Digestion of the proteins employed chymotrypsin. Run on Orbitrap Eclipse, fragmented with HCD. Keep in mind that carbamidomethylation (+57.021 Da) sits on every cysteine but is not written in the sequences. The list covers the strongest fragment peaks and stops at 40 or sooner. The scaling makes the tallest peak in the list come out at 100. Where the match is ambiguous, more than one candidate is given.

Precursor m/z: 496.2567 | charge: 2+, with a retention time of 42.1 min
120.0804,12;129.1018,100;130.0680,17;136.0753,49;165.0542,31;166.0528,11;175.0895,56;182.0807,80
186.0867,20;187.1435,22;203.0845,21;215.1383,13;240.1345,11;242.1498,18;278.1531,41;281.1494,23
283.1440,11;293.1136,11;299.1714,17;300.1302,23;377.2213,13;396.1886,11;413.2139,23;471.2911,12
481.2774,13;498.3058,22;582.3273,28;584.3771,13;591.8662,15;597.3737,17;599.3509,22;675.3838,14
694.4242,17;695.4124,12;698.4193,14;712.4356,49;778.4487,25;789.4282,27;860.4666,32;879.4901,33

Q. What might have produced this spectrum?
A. MANGQLVKM (prob. 99%)

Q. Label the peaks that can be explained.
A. a2 = 175.09, b2 = 203.08, y2 = 278.15, int(GQL) = 299.17, int(NGQ) = 300.13, y3 = 377.22, b8-NH3²⁺ = 413.21, y6 = 675.38, y7 = 789.43, y8 = 860.47

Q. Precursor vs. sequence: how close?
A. The calculated value is m/z 496.2568, and the resulting error is -0.2 ppm.